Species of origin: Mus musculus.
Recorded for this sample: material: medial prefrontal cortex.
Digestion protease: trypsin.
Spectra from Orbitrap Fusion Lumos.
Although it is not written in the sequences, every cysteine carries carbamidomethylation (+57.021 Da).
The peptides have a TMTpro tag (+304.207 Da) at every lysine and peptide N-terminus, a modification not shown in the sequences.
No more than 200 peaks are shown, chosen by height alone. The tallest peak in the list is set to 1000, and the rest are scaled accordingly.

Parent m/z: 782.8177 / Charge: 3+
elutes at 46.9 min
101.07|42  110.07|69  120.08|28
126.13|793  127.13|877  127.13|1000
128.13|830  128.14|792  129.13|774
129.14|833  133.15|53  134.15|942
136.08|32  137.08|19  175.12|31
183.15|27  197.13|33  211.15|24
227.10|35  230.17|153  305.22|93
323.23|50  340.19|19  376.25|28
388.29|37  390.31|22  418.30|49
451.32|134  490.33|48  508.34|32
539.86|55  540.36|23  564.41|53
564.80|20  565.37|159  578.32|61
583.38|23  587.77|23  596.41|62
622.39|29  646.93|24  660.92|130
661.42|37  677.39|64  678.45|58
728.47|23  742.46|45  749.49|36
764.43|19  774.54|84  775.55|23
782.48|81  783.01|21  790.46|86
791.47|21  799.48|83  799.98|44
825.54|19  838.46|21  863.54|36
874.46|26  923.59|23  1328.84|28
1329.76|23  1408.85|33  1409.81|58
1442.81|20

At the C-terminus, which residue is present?
The residue is lysine (K).

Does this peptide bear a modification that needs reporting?
None.

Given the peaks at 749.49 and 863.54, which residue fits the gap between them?
Gap of 114.05 observed, consistent with residue mass 114.04 for asparagine (N).

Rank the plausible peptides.
LKEVLEYNALGGK
Posterior probability: 0.99

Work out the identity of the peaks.
451.32 y1, 508.34 y2, 565.37 y3, 678.45 y4, 749.49 y5, 863.54 y6, 578.32 y8 2+, 418.30 b1, 490.33 b3 2+, 539.86 b4 2+, 596.41 b5 2+, 660.92 b6 2+, 742.46 b7 2+, 799.48 b8 2+, 390.31 a1, 661.42 int(KEV), 136.08 imm. Y, 305.22 intact tag, 126.13 tag reporter, 127.13 tag reporter, 127.13 tag reporter, 128.13 tag reporter, 128.14 tag reporter, 129.13 tag reporter, 129.14 tag reporter, 133.15 tag reporter, 134.15 tag reporter, 540.36 b4 2+ iso1, 799.98 b8 2+ iso1

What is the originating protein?
Farnesyl pyrophosphate synthase (Fdps, Q920E5), residues 45 to 57.